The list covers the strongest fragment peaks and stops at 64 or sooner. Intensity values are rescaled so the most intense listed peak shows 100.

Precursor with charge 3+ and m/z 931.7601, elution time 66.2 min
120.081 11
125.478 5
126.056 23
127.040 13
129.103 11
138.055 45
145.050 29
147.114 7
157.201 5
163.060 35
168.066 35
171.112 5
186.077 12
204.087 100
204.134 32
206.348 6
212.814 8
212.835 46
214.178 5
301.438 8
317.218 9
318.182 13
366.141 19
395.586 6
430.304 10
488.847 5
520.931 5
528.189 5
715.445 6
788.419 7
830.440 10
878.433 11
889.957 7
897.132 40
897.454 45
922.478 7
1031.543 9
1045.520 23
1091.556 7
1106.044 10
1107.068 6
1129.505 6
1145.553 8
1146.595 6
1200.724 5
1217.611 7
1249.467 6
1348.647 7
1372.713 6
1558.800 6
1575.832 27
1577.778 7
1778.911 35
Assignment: GIFIN[Glycan:HexNAc2Hex5]DSNGDILIGK isolated at M+1
Probability correct: 90%
Lower-ranked matches: none
Modifications: an N-glycan of composition HexNAc2Hex5 on N5
Chemical formula: C116H190N20O58
Theoretical neutral mass: 2791.2533 Da
Share of listed intensity explained: 50%
Bonds covered: 8 of 14
From protein: Lysosomal alpha-glucosidase isoform X1 (gaa2, A0A8M3AXU8)
Organism: Danio rerio
Neutral mass: 2792.258 Da (M+1 peak)
Order not fixed by the main ion series: G1-I2, I4-N5, D6-N8, G9-I11
Assigned peaks: 120.081 = imm(F), 129.103 = y1-H2O+, 138.055 = oxonium HexNAc fragment, 147.114 = y1+, 168.066 = oxonium HexNAc-2H2O, 171.112 = b2+, 186.077 = oxonium HexNAc-H2O, 204.087 = oxonium HexNAc, 204.134 = y2+, 317.218 = y3+, 318.182 = b3+, 366.141 = oxonium HexHexNAc, 430.304 = y4+, 528.189 = oxonium Hex2HexNAc, 715.445 = y7+, 788.419 = Y0++, 889.957 = Y1++, 1031.543 = y10+, 1129.505 = b11-NH3+, 1372.713 = b13+, 1575.832 = Y0+, 1778.911 = Y1+

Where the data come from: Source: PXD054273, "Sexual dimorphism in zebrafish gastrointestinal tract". The specimen is from Danio rerio. Experimental condition: material: gastrointestinal tract. Digestion protease: trypsin. Acquisition: HCD on Q Exactive HF.